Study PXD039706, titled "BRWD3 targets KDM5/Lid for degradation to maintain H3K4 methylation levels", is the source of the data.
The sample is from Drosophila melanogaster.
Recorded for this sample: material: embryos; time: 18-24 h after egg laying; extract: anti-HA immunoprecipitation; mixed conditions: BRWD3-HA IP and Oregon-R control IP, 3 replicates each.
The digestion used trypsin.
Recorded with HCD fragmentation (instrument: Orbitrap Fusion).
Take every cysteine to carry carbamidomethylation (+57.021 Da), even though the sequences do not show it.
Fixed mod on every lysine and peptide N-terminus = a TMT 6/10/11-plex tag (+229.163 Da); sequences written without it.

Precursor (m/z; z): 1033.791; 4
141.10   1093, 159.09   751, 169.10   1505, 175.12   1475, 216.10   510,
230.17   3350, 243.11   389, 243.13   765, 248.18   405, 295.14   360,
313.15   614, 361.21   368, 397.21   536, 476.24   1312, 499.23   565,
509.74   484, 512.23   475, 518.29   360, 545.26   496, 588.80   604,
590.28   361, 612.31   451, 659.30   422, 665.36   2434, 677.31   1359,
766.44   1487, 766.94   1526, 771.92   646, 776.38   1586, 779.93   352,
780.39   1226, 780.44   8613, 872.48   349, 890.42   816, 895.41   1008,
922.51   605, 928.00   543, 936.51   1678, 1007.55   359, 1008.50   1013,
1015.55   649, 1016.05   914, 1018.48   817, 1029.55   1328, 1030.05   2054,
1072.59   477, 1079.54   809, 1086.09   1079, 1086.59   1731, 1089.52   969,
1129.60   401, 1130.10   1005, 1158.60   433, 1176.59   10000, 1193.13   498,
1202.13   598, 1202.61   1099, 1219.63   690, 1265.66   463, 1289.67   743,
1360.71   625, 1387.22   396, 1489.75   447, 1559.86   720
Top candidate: MDNSVNQALKPSQWLSGSQLEAIPALDDFTIER 99%
Modified residues: only the fixed ones; Chemical formula: C176[13C]8H293N45[15N]2O58S; Theoretical neutral mass: 4131.1352 Da; Bond coverage: 27 of 32; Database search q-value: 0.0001; Species: Drosophila melanogaster; Precursor neutral mass: 4131.135 Da; Order not fixed by the main ion series: P11-S12, G17-Q19, T30-E32
Fragment annotation:
1176.59	y10
780.44	b10^2+
230.17	whole tag
665.36	y5
1030.05	b14^2+ M+1
1086.59	b15^2+ M+1
936.51	b13^2+
776.38	b5
169.10	internal PA
175.12	y1
677.31	b4
1029.55	b14^2+
476.24	b2
780.39	y6
1202.61	b9
141.10	internal PA-28
1086.09	b15^2+
1008.50	y8
895.41	y7
1130.10	b16^2+ M+1
1089.52	b8
1018.48	b7
890.42	b6
1079.54	y9
243.13	internal LE
159.09	W immonium
1289.67	y11
1559.86	b10
771.92	b10-17^2+
1360.71	y12
313.15	internal PSQ
588.80	y10^2+
499.23	internal PSQW
928.00	b13-17^2+
397.21	internal PALD
216.10	internal SQ
1193.13	b18-17^2+
512.23	internal PALDD
1265.66	b19^2+
612.31	internal PSQWL
1489.75	y13
659.30	b4-18
1129.60	b16^2+
243.11	internal NQ
361.21	b1
590.28	b3
518.29	y4
295.14	internal PSQ-18
872.48	b12^2+